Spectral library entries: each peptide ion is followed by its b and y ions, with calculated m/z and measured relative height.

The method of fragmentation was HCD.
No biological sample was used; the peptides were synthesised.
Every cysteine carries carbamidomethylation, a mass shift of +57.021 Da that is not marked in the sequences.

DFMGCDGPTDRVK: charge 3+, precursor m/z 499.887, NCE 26
[147.113 2.2] "y1"
[246.181 0.9] "y2"
[263.103 18.3] "b2"
[358.208 0.8] "y6^2"
[386.719 8.6] "y7^2"
[394.143 1.3] "b3"
[402.282 2.9] "y3"
[444.233 2.4] "y8^2"
[517.309 1.2] "y4"
[524.248 7.8] "y9^2"
[552.759 66.5] "y10^2"
[618.279 100.0] "y11^2"
[691.813 1.1] "y12^2"
[715.410 4.7] "y6"
[772.431 12.9] "y7"
[887.458 5.8] "y8"
[1104.510 1.2] "y10"

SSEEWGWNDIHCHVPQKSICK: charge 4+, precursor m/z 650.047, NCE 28
[147.113 8.0] "y1"
[175.071 31.7] "b2"
[304.114 16.6] "b3"
[307.143 7.0] "y2"
[420.228 1.5] "y3"
[430.737 36.0] "y7^2"
[433.157 23.5] "b4"
[465.232 1.8] "y11^3"
[480.271 2.6] "y8^2"
[502.927 5.6] "y12^3"
[507.260 5.7] "y4"
[541.269 4.6] "y13^3"
[579.284 18.0] "y14^3"
[619.236 5.0] "b5"
[628.816 7.1] "y10^2"
[635.354 4.3] "y5"
[641.310 35.6] "y15^3"
[660.317 100.0] "y16^3"
[676.257 1.9] "b6"
[697.345 15.2] "y11^2"
[722.344 67.3] "y17^3"
[753.887 10.7] "y12^2"
[765.358 16.7] "y18^3"
[808.372 18.9] "y19^3"
[811.401 9.0] "y13^2"
[819.823 2.1] "b13^2"
[837.383 7.6] "y20^3"
[860.466 39.3] "y7"
[868.422 24.2] "y14^2"
[961.462 9.2] "y15^2"
[989.972 23.6] "y16^2"
[1083.012 5.5] "y17^2"

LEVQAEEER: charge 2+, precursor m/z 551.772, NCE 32
[175.119 10.0] "y1"
[243.134 100.0] "b2"
[281.627 0.4] "y4^2"
[304.162 15.0] "y2"
[342.202 7.7] "b3"
[381.175 4.3] "y6^2"
[430.709 5.2] "y7^2"
[433.204 11.9] "y3"
[470.261 1.6] "b4"
[541.298 0.8] "b5"
[562.247 21.8] "y4"
[633.284 85.8] "y5"
[761.342 67.9] "y6"
[860.411 92.5] "y7"
[989.453 18.8] "y8"

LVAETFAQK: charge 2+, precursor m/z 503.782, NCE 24
[147.113 3.6] "y1"
[213.160 40.3] "b2"
[275.171 1.7] "y2"
[284.197 4.9] "b3"
[346.208 1.6] "y3"
[397.706 2.2] "y7^2"
[413.239 1.5] "b4"
[447.240 3.1] "y8^2"
[493.277 2.2] "y4"
[514.287 0.6] "b5"
[594.325 9.0] "y5"
[661.356 1.0] "b6"
[723.367 9.3] "y6"
[794.404 100.0] "y7"
[860.451 0.6] "b8"
[893.473 7.5] "y8"

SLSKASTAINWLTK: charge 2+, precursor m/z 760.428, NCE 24
[147.113 11.9] "y1"
[201.123 9.8] "b2"
[248.160 39.8] "y2"
[288.155 7.7] "b3"
[361.245 10.9] "y3"
[416.250 33.7] "b4"
[487.287 44.0] "b5"
[547.324 8.4] "y4"
[574.320 11.0] "b6"
[580.309 6.9] "b11^2"
[616.854 41.7] "y11^2"
[660.370 98.0] "y12^2"
[661.367 44.5] "y5"
[675.367 19.1] "b7"
[687.375 9.8] "b13^2"
[746.404 9.3] "b8"
[774.451 11.7] "y6"
[845.488 24.9] "y7"
[859.488 11.4] "b9"
[946.536 31.0] "y8"
[973.531 9.3] "b10"
[1033.568 100.0] "y9"
[1104.605 85.0] "y10"
[1232.700 9.0] "y11"
[1272.695 8.9] "b12"
[1319.732 19.2] "y12"
[1373.742 7.9] "b13"

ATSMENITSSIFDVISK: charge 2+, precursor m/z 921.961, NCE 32
[147.113 35.4] "y1"
[173.092 20.9] "b2"
[234.145 100.0] "y2"
[260.124 30.5] "b3"
[347.229 77.6] "y3"
[391.165 8.9] "b4"
[446.297 47.5] "y4"
[520.207 17.1] "b5"
[548.798 2.7] "y10^2"
[561.324 36.3] "y5"
[634.250 18.5] "b6"
[708.393 39.7] "y6"
[747.334 18.4] "b7"
[821.477 15.4] "y7"
[908.509 22.1] "y8"
[995.541 36.1] "y9"
[1096.589 93.9] "y10"
[1209.672 12.6] "y11"
[1323.715 14.8] "y12"
[1452.758 6.3] "y13"

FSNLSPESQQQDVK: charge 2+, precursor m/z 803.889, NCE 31
[147.113 4.6] "y1"
[235.108 7.0] "b2"
[246.181 5.7] "y2"
[349.151 25.0] "b3"
[361.208 3.7] "y3"
[462.235 6.6] "b4"
[489.267 4.6] "y4"
[529.759 8.2] "y9^2"
[549.267 8.0] "b5"
[573.275 2.9] "y10^2"
[617.325 5.3] "y5"
[730.355 0.8] "y13^2"
[745.384 2.6] "y6"
[832.416 13.7] "y7"
[961.458 5.1] "y8"
[1058.511 100.0] "y9"
[1145.543 42.1] "y10"
[1258.627 5.5] "y11"

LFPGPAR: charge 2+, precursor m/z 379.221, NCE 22
[175.119 0.8] "y1"
[249.145 100.0] "y5^2"
[261.160 13.5] "b2"
[322.679 3.7] "y6^2"
[343.209 3.7] "y3"
[400.230 6.1] "y4"
[497.283 81.9] "y5"
[644.352 0.8] "y6"

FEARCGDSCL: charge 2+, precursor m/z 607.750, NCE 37
[132.102 22.8] "y1"
[277.118 37.5] "b2"
[292.133 29.4] "y2"
[332.647 0.5] "b5^2"
[348.155 3.2] "b3"
[361.158 0.5] "b6^2"
[379.165 2.5] "y3"
[418.671 7.3] "b7^2"
[462.187 2.6] "b8^2"
[504.257 17.5] "b4"
[542.203 0.4] "b9^2"
[664.287 18.1] "b5"
[711.244 0.6] "y6"
[721.309 6.9] "b6"
[836.336 100.0] "b7"
[867.345 6.4] "y7"
[923.368 32.2] "b8"
[938.382 35.8] "y8"
[1067.424 10.4] "y9"
[1083.398 6.4] "b9"

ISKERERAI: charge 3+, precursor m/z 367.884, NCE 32
[322.696 5.7] "y5^2"
[359.240 3.2] "y3"
[387.217 3.9] "y6^2"
[451.264 13.0] "y7^2"
[485.775 2.8] "b8^2"
[488.283 2.3] "y4"
[494.780 100.0] "y8^2"